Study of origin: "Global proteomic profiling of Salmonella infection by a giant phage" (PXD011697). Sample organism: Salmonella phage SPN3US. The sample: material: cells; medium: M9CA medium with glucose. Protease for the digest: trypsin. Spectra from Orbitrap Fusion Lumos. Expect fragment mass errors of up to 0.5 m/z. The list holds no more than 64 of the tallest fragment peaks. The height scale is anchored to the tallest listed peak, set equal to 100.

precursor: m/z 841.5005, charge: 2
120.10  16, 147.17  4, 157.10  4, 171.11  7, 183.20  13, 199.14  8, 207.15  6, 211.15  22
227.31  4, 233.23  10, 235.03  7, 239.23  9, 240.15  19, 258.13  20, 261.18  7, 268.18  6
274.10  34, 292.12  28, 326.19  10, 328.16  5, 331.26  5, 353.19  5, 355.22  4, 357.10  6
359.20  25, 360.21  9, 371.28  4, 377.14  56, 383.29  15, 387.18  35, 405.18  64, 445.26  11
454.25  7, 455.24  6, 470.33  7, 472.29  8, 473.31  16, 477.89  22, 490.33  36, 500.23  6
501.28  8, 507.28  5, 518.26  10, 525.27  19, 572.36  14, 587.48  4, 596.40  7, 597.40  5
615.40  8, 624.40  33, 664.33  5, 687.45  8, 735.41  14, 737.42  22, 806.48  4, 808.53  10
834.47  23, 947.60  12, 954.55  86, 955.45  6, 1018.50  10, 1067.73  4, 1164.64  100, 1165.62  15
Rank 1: IGSFIPIPGIDAAVLAK
Confidence: 99%
Precursor mass error: +3.0 ppm; Explained intensity: 56%; Bond coverage: 11 of 16; Measured neutral mass: 1680.986 Da; Residues the ladder does not order: I1-G2, P8-I10, A13-V14, L15-A16
Fragment ions:
F immonium	120.10
y1	147.17
b2	171.11
b3-H2O	240.15
b3	258.13
y3	331.26
a4	377.14
b4-H2O	387.18
b4	405.18
y10++	477.89
a5	490.33
b5-H2O	500.23
y5	501.28
b5	518.26
y11-H2O++	525.27
y6	572.36
a6	587.48
b6	615.40
y7	687.45
y10	954.55
y10 isotope	955.45
y11	1067.73
y12	1164.64
y12 isotope	1165.62